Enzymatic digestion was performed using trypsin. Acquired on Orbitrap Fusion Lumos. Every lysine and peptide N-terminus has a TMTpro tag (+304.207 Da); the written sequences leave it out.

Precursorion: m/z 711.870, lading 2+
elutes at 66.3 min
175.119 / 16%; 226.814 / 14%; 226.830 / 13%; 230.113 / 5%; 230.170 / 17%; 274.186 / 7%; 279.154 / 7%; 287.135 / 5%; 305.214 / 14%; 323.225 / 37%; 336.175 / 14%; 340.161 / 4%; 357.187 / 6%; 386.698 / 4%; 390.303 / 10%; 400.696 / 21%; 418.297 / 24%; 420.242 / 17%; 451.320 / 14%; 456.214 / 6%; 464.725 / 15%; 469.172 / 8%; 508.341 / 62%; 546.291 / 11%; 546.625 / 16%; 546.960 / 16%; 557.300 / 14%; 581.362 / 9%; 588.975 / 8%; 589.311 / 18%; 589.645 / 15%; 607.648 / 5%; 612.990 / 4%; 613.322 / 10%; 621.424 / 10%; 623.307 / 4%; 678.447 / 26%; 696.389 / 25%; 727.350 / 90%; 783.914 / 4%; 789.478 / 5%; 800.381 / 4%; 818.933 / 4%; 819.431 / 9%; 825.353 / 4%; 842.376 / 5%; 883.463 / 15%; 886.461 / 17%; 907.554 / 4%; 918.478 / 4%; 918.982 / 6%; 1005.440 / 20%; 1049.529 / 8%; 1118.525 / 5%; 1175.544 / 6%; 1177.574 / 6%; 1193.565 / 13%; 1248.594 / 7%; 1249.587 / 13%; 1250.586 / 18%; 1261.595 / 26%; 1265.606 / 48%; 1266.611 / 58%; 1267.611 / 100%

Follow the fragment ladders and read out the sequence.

Charge 2+ and m/z 711.870 put the neutral mass of the precursor at 1421.725 Da.

Starting from water plus a proton (19.018), the y series reads from the C-terminus:
y1 175.119: +156.101 = R
y? 727.350: +552.231 = an open gap
y? 842.376: +115.026 = D
y? 1005.440: +163.064 = Y
Subtract the last y ion from the whole peptide (MH+): 417.29 = L/I with the terminal +304.21

In the b series, reading runs from the N-terminus and begins at a proton (1.007):
b1 418.297: +417.290 = L/I with the terminal +304.21
b2 581.362: +163.065 = Y
b3 696.389: +115.027 = D
b4 886.461: +190.072 = W(+3.99)
b5 1049.529: +163.068 = Y
b6 1177.574: +128.045 = Q
What is left from the last b ion to MH+ less water: 227.15 = maybe A + R; order not shown

From b 1177.574, y 175.119 and the neutral mass: 71.05 = A

Peptide matched to the spectrum: IYDW(+3.99)YQAR, computed mass 1421.726 Da. Note that the steps do not separate L from I.

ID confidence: 90%
Fragment annotation:
y1+: 175.119
y5+: 727.350
y6+: 842.376
y7+: 1005.440
b1+: 418.297
b2+: 581.362
b3+: 696.389
b4+: 886.461
b5+: 1049.529
b6+: 1177.574
y3-NH3+: 357.187
y6-NH3+: 825.353
a1+: 390.303
internal YDW(+3.99): 469.172
tag ion: 305.214